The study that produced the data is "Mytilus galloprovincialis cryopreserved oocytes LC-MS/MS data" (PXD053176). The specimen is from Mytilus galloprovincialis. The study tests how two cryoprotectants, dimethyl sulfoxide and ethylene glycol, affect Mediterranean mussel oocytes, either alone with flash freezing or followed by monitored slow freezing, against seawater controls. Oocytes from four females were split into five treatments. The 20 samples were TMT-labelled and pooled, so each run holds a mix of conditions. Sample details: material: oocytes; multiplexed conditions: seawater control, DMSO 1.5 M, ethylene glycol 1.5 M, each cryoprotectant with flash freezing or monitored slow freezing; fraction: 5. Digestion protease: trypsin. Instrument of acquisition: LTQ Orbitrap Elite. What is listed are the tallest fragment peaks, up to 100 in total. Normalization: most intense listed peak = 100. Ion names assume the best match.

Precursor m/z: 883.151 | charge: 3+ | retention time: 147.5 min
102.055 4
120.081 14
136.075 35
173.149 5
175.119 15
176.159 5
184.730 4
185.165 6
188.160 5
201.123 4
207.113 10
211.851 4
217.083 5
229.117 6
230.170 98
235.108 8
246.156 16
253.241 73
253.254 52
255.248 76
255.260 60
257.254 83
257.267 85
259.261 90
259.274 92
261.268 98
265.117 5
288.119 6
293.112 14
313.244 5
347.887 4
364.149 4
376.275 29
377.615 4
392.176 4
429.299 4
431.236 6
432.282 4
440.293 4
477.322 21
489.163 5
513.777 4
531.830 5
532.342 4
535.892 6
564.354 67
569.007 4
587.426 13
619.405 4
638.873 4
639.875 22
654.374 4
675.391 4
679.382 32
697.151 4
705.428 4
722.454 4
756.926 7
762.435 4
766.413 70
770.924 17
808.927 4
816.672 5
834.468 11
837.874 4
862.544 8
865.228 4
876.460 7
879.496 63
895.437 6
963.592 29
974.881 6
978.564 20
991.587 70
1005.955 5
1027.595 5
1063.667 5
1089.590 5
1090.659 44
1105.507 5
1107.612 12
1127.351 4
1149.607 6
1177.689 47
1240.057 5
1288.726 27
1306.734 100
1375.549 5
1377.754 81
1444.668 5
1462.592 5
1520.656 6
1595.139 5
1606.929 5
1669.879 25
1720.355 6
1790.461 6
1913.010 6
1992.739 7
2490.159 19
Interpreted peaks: 376.275 y1 +K[+229.1629], 477.322 y2 +T, 564.354 y3 +S, 679.382 y4 +D, 766.413 y5 +S, 879.496 y6 +L, 978.564 y7 +V, 1107.612 y8 +E, 587.426 b1 +[+229.1629]-K[+229.1629], 862.544 b3 +FQ, 991.587 b4 +E, 1090.659 b5 +V, 1177.689 b6 +S, 1306.734 b7 +E, 770.924 b9^2+ +AY, 1669.879 b10 +E, 1089.590 y8-H2O, 1288.726 b7-H2O, 876.460 b11-NH3^2+, 288.119 int. SEA, 364.149 int. EAY, 102.055 imm. E, 120.081 imm. F, 136.075 imm. Y, 230.170 tag ion
Call: [+229.1629]-K[+229.1629]FQEVSEAYEVLSDSTK[+229.1629]
ID confidence: very strong, 99%
Runners-up: nothing close
Calculated mass: 2646.4361 Da | Share of listed intensity explained: 41% | Bonds covered: 14 of 16 | Protein: DnaJ homolog subfamily A member 3 (MGAL_10B015214, A0A8B6CJH6) | Residues: 119-135 | Organism: Mytilus galloprovincialis | Neutral mass: 2646.431 Da | Stretches of unproven order: F2-Q3, A8-Y9